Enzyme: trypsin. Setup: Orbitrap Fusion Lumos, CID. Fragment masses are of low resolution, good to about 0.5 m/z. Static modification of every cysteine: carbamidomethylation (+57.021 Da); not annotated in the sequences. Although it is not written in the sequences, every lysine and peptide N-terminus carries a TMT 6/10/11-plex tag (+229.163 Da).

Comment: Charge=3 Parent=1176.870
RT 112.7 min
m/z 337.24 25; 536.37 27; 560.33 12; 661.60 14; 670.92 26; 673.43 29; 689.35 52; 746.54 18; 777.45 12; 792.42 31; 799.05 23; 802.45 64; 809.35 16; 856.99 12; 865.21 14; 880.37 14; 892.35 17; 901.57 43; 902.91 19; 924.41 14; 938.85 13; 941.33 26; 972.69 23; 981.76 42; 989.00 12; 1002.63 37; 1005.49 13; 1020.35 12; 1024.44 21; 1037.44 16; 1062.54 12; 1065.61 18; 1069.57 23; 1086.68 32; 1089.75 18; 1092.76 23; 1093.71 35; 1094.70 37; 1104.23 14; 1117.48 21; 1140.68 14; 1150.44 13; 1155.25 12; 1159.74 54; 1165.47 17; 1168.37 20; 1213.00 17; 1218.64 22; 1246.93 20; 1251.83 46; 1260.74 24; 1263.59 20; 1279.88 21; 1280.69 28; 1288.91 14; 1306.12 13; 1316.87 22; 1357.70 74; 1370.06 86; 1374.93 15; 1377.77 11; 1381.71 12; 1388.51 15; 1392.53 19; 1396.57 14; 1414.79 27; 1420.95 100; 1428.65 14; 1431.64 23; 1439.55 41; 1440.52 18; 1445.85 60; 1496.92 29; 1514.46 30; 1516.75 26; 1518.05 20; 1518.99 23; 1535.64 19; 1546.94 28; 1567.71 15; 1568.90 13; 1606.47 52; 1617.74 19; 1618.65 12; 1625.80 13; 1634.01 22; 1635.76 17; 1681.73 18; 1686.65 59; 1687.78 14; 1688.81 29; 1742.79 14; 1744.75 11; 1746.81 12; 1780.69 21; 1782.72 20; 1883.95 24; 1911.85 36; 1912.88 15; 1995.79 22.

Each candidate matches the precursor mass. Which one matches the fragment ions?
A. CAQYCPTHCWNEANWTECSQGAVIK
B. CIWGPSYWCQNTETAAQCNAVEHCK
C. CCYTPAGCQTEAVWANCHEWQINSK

Answer B: CIWGPSYWCQNTETAAQCNAVEHCK.

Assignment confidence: very high, 99%
Annotation: 337.24 [y3++], 536.37 [y2+], 673.43 [y3+], 689.35 [b3+], 746.54 [b4+], 802.45 [y4+], 809.35 [y12++], 892.35 [b12++], 901.57 [y5+], 924.41 [y14++], 972.69 [y6+ or y15-H2O++], 981.76 [y15++], 1065.61 [a7+], 1086.68 [y7+], 1093.71 [b7+], 1218.64 [y18++], 1357.70 [y9-NH3+], 1374.93 [y9+], 1392.53 [y21++], 1420.95 [y22++], 1428.65 [b22++ or y10-NH3+], 1439.55 [b9+], 1440.52 [b9+ isotope], 1445.85 [y10+], 1516.75 [y11+], 1567.71 [b10+], 1568.90 [b10+ isotope], 1617.74 [y12+], 1618.65 [y12+ isotope], 1681.73 [b11+], 1746.81 [y13+], 1782.72 [b12+], 1911.85 [b13+], 1912.88 [b13+ isotope]